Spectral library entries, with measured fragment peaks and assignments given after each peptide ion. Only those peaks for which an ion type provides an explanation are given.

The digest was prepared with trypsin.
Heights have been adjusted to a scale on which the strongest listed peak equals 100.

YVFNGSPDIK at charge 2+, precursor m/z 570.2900
(120.081 33)(imm(F))  (129.102 19)(y1-H2O)  (136.075 96)(imm(Y))  (213.087 9)(internal-PD)  (235.144 100)(a2)  (242.186 2)(y2-H2O)  (260.197 22)(y2)  (263.140 24)(b2)
(300.117 2)(internal-SPD)  (319.140 2)(internal-FNG)  (326.172 6)(internal-PDI)  (406.172 4)(internal-FNGS)  (472.277 35)(y4)  (559.307 6)(y5)  (598.314 3)(y6-H2O)  (616.329 23)(y6)
(730.372 33)(y7)  (877.442 80)(y8)  (976.511 8)(y9)
Confidence in the match: very high, 99%

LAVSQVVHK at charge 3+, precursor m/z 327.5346
(101.070 7)(imm(Q))  (110.072 26)(imm(H))  (143.118 92)(internal-AV-CO)  (147.113 13)(y1)  (157.133 32)(a2)  (159.112 9)(internal-VS-CO)  (169.098 2)(internal-VS-H2O)  (171.113 20)(internal-AV)
(185.131 21)(b2)  (187.107 7)(internal-VS)  (209.141 3)(internal-VH-CO)  (216.098 13)(internal-SQ)  (237.136 13)(internal-VH)  (258.145 2)(internal-AVS)  (266.161 19)(y2-H2O)  (284.171 40)(y2)
(315.167 14)(internal-VSQ)  (336.203 4)(internal-VVH)  (383.241 20)(y3)  (414.233 5)(internal-VSQV)  (482.310 19)(y4)  (593.341 11)(y5-NH3)  (610.370 9)(y5)  (680.373 14)(y6-NH3)
(697.399 100)(y6)  (796.468 8)(y7)
Confidence in the match: very high, 99%

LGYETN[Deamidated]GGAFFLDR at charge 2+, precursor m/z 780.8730
(120.080 22)(imm(F))  (136.075 100)(imm(Y))  (143.117 3)(a2)  (175.119 24)(y1)  (191.117 3)(internal-AF-CO)  (193.097 14)(internal-GY-CO)  (203.103 4)(internal-ET-CO)  (213.088 6)(internal-ET-H2O)
(219.112 3)(internal-AF)  (221.092 9)(internal-GY)  (231.098 7)(internal-ET)  (261.159 3)(internal-FL)  (265.118 10)(internal-YE-CO)  (290.147 7)(y2)  (293.114 14)(internal-YE)  (334.177 16)(b3)
(350.135 7)(internal-GYE)  (403.230 7)(y3)  (550.300 19)(y4)  (697.360 20)(y5)  (768.408 14)(y6)  (825.425 19)(y7)  (882.447 68)(y8)  (979.469 7)(y9-H2O)
(997.477 51)(y9)  (1098.526 76)(y10)  (1209.560 17)(y11-H2O)  (1227.564 34)(y11)
Confidence in the match: very high, 99%

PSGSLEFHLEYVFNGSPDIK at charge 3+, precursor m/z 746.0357
(110.071 58)(imm(H))  (120.080 81)(imm(F))  (129.102 43)(y1-H2O)  (136.075 88)(imm(Y))  (147.112 40)(y1)  (260.197 50)(y2)  (357.139 19)(internal-GSPD)  (472.277 55)(y4)
(553.257 35)(b6-H2O)  (571.281 21)(b6)  (616.326 54)(y6)  (671.319 36)(b12-H2O++)  (718.337 26)(b7)  (751.363 61)(y13-NH3++)  (855.402 53)(b8)  (877.429 56)(y8)
(1097.546 100)(b10)  (1139.566 28)(y10)  (1260.593 36)(b11)  (1268.625 35)(y11)  (1381.689 28)(y12)  (2139.028 56)(y19)
Confidence in the match: very high, 99%

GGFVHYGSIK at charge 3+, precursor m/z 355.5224
(110.071 33)(imm(H))  (115.050 19)(b2)  (120.081 100)(imm(F))  (130.086 21)(y1-NH3)  (136.075 13)(imm(Y))  (147.113 33)(y1)  (260.198 5)(y2)  (393.216 5)(y7-H2O++)
(404.251 15)(y4)  (475.760 5)(y8++)  (567.313 42)(y5)  (704.374 71)(y6)  (803.443 44)(y7)  (950.511 13)(y8)
Confidence in the match: very high, 99%